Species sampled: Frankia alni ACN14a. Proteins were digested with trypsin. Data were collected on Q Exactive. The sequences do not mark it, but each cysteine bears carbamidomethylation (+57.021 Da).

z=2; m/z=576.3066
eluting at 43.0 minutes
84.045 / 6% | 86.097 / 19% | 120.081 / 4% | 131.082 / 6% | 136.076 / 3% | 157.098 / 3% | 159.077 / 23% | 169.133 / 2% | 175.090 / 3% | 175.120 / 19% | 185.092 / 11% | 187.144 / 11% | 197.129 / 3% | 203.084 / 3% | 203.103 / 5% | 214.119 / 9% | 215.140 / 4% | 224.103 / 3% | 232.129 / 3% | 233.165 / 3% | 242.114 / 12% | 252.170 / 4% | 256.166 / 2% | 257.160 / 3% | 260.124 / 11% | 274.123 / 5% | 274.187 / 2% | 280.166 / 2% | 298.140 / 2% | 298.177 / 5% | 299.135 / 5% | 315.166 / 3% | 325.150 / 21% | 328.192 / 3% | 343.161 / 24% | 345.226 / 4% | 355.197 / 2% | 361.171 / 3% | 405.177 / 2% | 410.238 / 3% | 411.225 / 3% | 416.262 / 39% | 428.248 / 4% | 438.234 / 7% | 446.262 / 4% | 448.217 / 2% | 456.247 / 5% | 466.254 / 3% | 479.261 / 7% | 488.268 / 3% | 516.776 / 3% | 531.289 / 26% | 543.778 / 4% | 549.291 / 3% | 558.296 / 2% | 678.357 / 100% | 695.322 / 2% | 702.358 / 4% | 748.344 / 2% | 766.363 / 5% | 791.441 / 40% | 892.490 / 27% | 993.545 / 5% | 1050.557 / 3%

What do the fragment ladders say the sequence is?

From precursor m/z 576.3066 and charge 2+, the neutral mass comes to 1150.599 Da.

In the y series, reading runs from the C-terminus and begins at water plus a proton (19.018):
y1 175.120: +156.102 = R
y2 274.187: +99.067 = V
y3 345.226: +71.039 = A
y4 416.262: +71.036 = A
y5 531.289: +115.027 = D
y6 678.357: +147.068 = F
y7 791.441: +113.084 = L/I
y8 892.490: +101.049 = T
y9 993.545: +101.055 = T
y10 1050.557: +57.012 = G
Spacing between the final y ion and MH+: 101.05 = T

Reading the b ions from the N-terminus, with a proton (1.007) as the start:
b2 159.077: +158.070 = a gap that fits A + S, or G + T (order open)
b3 260.124: +101.047 = T
b4 361.171: +101.047 = T

The matching sequence is TGTTIFDAAVR, which has a calculated mass of 1150.598 Da. The masses do not tell L from I, so that choice is not read from the ladders.

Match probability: 0.99
Marked peaks:
86.097: imm L/I
120.081: imm F
131.082: a(2)
159.077: b(2)
175.120: y(1)
185.092: internal-TT-18
187.144: internal-TI-28
197.129: internal-TI-18
203.103: internal-TT
215.140: internal-TI
232.129: a(3)
242.114: b(3)-18
257.160: y(2)-17
260.124: b(3)
274.187: y(2)
343.161: b(4)-18
345.226: y(3)
361.171: b(4)
405.177: internal-FDAA
416.262: y(4)
438.234: y(8)-17^2
456.247: b(5)-18
488.268: y(9)-18^2
516.776: y(10)-18^2
531.289: y(5)
678.357: y(6)
791.441: y(7)
892.490: y(8)
993.545: y(9)
1050.557: y(10)